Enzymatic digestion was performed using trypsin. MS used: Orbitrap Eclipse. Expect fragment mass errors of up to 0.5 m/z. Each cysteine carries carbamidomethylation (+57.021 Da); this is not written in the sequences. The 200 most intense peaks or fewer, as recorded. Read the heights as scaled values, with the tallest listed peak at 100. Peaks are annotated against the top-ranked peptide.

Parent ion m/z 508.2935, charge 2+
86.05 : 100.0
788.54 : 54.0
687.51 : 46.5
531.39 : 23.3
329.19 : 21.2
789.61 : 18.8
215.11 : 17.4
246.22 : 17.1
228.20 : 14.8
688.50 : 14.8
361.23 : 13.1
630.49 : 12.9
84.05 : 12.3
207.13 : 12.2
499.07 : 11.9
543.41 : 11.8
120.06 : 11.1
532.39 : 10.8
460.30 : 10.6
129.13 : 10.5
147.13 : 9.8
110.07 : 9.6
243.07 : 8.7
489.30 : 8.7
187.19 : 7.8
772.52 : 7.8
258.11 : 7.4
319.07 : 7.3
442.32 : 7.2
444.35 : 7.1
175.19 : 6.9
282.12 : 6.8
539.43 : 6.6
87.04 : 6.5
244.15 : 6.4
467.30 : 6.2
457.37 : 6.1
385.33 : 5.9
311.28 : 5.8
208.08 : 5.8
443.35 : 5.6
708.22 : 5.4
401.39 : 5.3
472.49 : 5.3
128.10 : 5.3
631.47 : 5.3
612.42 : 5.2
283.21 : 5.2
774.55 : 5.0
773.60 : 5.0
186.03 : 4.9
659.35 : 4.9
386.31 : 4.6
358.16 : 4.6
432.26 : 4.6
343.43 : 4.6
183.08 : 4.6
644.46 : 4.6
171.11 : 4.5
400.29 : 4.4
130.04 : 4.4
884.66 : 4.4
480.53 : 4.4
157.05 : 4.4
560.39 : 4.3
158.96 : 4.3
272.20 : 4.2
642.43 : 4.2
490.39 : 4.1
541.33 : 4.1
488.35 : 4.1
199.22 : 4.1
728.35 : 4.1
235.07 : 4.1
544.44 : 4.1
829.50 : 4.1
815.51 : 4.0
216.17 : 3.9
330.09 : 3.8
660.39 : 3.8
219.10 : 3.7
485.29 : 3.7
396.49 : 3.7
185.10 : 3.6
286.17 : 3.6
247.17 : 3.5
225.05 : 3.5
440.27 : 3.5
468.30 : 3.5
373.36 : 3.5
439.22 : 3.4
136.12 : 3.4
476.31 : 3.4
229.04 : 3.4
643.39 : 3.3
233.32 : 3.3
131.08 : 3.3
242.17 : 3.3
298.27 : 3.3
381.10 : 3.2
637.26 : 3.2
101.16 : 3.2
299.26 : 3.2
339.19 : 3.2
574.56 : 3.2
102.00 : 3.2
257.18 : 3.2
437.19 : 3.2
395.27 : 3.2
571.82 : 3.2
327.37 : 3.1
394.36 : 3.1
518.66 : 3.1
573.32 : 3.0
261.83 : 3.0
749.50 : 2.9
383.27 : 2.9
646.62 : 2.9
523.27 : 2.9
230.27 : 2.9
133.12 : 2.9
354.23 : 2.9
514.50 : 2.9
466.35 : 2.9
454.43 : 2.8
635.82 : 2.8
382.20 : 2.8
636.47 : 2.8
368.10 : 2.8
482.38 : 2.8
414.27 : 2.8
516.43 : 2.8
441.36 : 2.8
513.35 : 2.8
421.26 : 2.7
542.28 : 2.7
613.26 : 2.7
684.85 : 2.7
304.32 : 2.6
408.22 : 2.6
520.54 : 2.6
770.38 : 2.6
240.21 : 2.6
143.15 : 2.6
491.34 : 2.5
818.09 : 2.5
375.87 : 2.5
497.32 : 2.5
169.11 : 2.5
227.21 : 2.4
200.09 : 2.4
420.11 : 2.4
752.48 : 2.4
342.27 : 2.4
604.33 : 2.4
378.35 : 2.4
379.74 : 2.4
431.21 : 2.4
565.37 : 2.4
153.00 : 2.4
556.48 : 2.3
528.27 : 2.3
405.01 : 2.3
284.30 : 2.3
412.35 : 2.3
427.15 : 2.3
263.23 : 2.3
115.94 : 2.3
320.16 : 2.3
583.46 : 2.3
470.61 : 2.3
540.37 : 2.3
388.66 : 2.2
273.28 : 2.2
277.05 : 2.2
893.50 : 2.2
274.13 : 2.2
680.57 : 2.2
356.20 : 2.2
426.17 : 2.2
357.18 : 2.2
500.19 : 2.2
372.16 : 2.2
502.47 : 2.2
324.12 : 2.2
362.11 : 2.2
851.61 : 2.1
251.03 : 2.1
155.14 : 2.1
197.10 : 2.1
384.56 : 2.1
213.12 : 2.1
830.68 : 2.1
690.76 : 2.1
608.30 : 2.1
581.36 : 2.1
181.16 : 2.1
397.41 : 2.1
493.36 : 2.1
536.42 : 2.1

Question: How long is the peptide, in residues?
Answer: 11 amino acid residues.

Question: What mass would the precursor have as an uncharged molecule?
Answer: Neutral mass = 2 × (m/z − 1.00728) = 1014.572 Da.

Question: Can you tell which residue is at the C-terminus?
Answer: Residue: lysine (K).

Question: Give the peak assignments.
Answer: y1+ +K = 147.13 | y2+ +V = 246.22 | y3+ +D = 361.23 | y4+ +V = 460.30 | y5+ +A = 531.39 | y6+ +V = 630.49 | y7+ +G = 687.51 | y8+ +T = 788.54 | b3+ +GGI = 228.20 | b4+ +T = 329.19 | b6+ +GV = 485.29 | y1-H2O+ = 129.13 | b9-H2O+ = 752.48 | Imm-L/I = 86.05 | y3+ isotope = 362.11 | y5+ isotope = 532.39 | y6+ isotope = 631.47 | y7+ isotope = 688.50 | y8+ isotope = 789.61

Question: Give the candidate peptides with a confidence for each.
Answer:
1. GGITGVAVDVK: 0.99

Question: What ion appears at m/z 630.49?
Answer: You are looking at y6+ at m/z 630.49, which corresponds to the last 6 residues (VAVDVK), charge 1+.

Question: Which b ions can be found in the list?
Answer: b3, b4 and b6.

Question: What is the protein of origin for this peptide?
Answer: Myosin H (TGME49_243250, A0A125YQD4), residues 1406 to 1416.